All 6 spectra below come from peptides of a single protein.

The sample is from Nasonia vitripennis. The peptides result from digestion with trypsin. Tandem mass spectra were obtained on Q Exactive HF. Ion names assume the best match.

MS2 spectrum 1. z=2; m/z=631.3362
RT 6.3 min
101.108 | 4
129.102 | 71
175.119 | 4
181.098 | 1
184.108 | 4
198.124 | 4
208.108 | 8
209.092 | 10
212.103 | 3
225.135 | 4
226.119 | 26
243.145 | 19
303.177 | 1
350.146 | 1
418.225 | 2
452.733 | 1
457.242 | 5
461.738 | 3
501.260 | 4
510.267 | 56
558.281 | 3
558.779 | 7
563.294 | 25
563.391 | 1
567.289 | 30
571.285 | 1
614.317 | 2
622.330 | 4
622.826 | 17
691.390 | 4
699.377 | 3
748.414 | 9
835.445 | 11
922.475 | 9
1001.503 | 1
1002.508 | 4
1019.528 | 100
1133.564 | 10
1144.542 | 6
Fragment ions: 101.108 = a1, 175.119 = y1, 184.108 = NP-CO internal, 212.103 = NP internal, 225.135 = b2-H2O, 226.119 = b2-NH3, 243.145 = b2, 303.177 = y3, 418.225 = y8²⁺, 452.733 = y9-H2O²⁺, 457.242 = PSSGK internal, 461.738 = y9²⁺, 501.260 = y10-H2O²⁺, 510.267 = y10²⁺, 558.281 = y11-H2O²⁺, 558.779 = y11-NH3²⁺, 563.294 = y5, 567.289 = y11²⁺, 571.285 = b6, 622.330 = p-H2O²⁺, 622.826 = p-NH3²⁺, 691.390 = y6, 699.377 = b7, 748.414 = y7, 835.445 = y8, 922.475 = y9, 1002.508 = y10-NH3, 1019.528 = y10, 1133.564 = y11
Rank 1: KNPSSGKPYGAR
Confidence in the match: firm, 99%

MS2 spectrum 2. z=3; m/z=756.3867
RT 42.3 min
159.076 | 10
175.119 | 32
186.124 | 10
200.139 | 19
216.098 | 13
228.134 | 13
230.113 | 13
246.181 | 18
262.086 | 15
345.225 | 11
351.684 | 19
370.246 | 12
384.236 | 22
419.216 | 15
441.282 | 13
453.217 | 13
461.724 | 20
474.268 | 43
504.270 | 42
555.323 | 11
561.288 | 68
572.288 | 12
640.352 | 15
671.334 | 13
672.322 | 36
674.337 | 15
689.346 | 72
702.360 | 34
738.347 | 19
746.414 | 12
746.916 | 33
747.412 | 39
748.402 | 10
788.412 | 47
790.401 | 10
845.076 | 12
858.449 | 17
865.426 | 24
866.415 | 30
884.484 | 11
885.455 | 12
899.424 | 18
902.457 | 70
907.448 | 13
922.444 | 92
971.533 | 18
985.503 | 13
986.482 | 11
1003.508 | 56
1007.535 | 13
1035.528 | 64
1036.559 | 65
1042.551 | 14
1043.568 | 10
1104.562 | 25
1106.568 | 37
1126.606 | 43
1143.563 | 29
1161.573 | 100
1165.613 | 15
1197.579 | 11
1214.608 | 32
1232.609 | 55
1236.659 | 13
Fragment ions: 159.076 = GT internal, 200.139 = b2, 216.098 = TN internal, 230.113 = AGT internal, 246.181 = y2, 262.086 = NM[Oxidation] internal, 351.684 = b7²⁺, 370.246 = b4, 441.282 = b5, 453.217 = b9-NH3²⁺, 461.724 = b9²⁺, 504.270 = y4, 555.323 = b6, 561.288 = y5, 572.288 = y11-H2O²⁺, 671.334 = y6-H2O, 672.322 = y6-NH3, 674.337 = b14-H2O²⁺, 689.346 = y6, 702.360 = b7, 788.412 = y7, 858.449 = b9-CH4SO, 865.426 = b8, 902.457 = y8, 922.444 = b9, 971.533 = b10-CH4SO, 985.503 = y9-H2O, 986.482 = y9-NH3, 1003.508 = y9, 1007.535 = a10, 1035.528 = b10, 1104.562 = y10, 1106.568 = b11, 1143.563 = y11-H2O, 1161.573 = y11, 1214.608 = y12-H2O, 1232.609 = y12
Rank 1: KAGIANM[Oxidation]YGIAGTTNVQGEEVK
Confidence in the match: firm, 99%
Likely interfering peptide: NIRPVIVEDEAVR, 2+, precursor 755.42. Ions: 175.119 = y1, 228.134 = b2, 345.225 = y3, 384.236 = b3, 474.268 = y4, 1126.606 = y10, 1165.613 = b10, 1236.659 = b11

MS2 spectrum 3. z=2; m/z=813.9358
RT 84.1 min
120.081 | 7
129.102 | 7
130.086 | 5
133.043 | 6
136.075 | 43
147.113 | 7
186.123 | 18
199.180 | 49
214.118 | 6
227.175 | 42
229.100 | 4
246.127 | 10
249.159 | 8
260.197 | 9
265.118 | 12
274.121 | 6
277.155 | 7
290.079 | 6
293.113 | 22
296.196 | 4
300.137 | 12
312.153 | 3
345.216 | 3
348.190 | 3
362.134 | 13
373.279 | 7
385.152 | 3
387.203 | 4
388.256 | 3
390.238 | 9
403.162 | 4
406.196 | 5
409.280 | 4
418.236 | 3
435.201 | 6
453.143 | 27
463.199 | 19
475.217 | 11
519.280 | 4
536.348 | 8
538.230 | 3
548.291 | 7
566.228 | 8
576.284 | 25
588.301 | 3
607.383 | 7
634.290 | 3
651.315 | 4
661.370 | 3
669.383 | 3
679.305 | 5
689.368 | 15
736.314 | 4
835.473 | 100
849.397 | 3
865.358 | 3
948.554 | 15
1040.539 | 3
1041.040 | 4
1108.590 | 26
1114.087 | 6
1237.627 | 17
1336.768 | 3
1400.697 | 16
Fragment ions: 129.102 = y1-H2O, 130.086 = y1-NH3, 133.043 = immonium C(cam), 136.075 = immonium Y, 147.113 = y1, 199.180 = a2, 227.175 = b2, 229.100 = PM internal, 246.127 = C[Carbamidomethyl]I-CO internal, 249.159 = LY-CO internal, 260.197 = y2, 265.118 = YE-CO internal, 274.121 = C[Carbamidomethyl]I internal, 277.155 = LY internal, 290.079 = EC[Carbamidomethyl] internal, 293.113 = YE internal, 300.137 = PMA internal, 348.190 = AYI internal, 373.279 = y3, 385.152 = EC[Carbamidomethyl]I-H2O internal, 390.238 = b3, 403.162 = EC[Carbamidomethyl]I internal, 406.196 = LYE internal, 418.236 = y7²⁺, 453.143 = YEC[Carbamidomethyl] internal, 463.199 = PMAY internal, 519.280 = b4, 536.348 = y4, 566.228 = LYEC[Carbamidomethyl] internal, 576.284 = PMAYI internal, 607.383 = y5, 651.315 = a5, 679.305 = b5, 689.368 = PMAYII internal, 835.473 = y7, 948.554 = y8, 1108.590 = y9, 1237.627 = y10, 1400.697 = y11
Rank 1: LLYEC[Carbamidomethyl]IPMAYIIK
Confidence in the match: firm, 99%

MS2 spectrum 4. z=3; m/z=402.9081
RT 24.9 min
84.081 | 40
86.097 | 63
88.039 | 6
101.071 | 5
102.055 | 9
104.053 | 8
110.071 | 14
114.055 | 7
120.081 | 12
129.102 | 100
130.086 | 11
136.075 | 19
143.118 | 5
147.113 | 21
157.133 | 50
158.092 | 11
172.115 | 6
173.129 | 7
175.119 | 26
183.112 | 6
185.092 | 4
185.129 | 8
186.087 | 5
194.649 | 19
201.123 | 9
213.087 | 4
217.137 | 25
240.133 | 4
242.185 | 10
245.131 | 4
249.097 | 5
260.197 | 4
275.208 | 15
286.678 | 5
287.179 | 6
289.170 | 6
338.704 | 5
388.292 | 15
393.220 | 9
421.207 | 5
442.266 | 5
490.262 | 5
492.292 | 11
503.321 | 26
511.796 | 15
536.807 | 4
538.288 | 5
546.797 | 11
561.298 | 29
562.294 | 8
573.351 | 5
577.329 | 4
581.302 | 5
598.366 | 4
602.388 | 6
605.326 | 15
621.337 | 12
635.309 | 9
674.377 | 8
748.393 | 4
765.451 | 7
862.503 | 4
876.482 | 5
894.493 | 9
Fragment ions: 84.081 = immonium K-NH3, 86.097 = immonium L/I, 88.039 = immonium D, 102.055 = immonium E, 129.102 = y1-H2O, 130.086 = y1-NH3, 136.075 = immonium Y, 147.113 = y1, 157.133 = a2, 185.129 = b2, 194.649 = y3²⁺, 275.208 = y2, 388.292 = y3, 421.207 = KEY internal, 442.266 = b4, 503.321 = y4, 511.796 = y8²⁺, 602.388 = y5, 605.326 = b5, 765.451 = y6, 876.482 = y7-H2O, 894.493 = y7
Rank 1: AIKEYVDLKK
Confidence in the match: firm, 99%

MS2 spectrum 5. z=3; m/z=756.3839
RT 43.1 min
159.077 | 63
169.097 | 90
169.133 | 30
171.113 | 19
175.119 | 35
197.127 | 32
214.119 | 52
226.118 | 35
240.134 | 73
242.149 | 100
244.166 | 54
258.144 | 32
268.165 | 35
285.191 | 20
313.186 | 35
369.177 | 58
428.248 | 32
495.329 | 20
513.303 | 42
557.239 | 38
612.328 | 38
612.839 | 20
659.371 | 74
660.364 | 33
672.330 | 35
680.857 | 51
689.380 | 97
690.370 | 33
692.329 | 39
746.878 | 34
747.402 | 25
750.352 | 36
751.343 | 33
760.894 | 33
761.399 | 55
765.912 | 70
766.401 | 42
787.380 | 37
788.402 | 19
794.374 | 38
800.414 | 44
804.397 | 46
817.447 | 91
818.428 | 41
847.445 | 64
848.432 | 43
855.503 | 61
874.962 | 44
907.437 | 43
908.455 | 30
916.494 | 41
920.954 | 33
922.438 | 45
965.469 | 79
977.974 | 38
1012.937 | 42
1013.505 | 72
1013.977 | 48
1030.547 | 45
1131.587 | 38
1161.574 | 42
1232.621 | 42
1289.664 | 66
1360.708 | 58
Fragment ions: 242.149 = b3, 285.191 = a4, 313.186 = b4, 557.239 = b6-NH3, 680.857 = y13²⁺, 689.380 = y6, 765.912 = y15²⁺, 800.414 = y7-NH3, 817.447 = y7, 847.445 = y16²⁺, 907.437 = b9, 916.494 = y8, 920.954 = y17²⁺, 977.974 = y18²⁺, 1013.505 = y19²⁺, 1030.547 = y9, 1131.587 = y10, 1289.664 = y12, 1360.708 = y13
Rank 1: AGIANM[Oxidation]YGIAGTTNVQGEEVKK
Confidence in the match: firm, 99%

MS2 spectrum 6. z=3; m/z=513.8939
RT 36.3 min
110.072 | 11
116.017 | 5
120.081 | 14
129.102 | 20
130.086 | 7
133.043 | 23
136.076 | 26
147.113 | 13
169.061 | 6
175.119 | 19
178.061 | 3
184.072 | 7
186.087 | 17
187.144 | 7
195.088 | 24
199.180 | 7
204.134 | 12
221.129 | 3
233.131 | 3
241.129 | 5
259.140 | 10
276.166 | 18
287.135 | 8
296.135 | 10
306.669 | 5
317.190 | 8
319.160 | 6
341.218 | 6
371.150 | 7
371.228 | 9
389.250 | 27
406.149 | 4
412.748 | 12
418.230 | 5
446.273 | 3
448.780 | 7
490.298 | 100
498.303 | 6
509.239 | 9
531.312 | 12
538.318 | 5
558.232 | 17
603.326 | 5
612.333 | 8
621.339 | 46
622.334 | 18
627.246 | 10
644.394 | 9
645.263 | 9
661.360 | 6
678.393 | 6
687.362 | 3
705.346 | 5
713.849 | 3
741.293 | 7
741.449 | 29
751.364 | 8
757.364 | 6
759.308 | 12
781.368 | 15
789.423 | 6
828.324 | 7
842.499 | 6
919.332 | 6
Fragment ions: 110.072 = immonium H, 120.081 = immonium F, 133.043 = immonium C(cam), 175.119 = y1, 195.088 = b2, 259.140 = y2-NH3, 276.166 = y2, 296.135 = b3, 371.150 = b7-H2O²⁺, 389.250 = y3, 490.298 = y4, 558.232 = b5, 603.326 = y5-H2O, 621.339 = y5, 627.246 = b6-H2O, 645.263 = b6, 741.293 = b7-H2O, 759.308 = b7, 781.368 = y6, 919.332 = b8
Rank 1: GHTFDSNC[Carbamidomethyl]MTLTR
Confidence in the match: firm, 99%

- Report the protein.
  Fructose-1,6-bisphosphatase isozyme 2 (100114529, A0A7M7IPB6).

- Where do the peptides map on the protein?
  GHTFDSNCMTLTR (5-17), KAGIANMYGIAGTTNVQGEEVK (53-74), AGIANMYGIAGTTNVQGEEVKK (54-75), AIKEYVDLKK (226-235), KNPSSGKPYGAR (235-246), LLYECIPMAYIIK (280-292).

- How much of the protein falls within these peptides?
  Out of 338 residues, 70; that is 21%.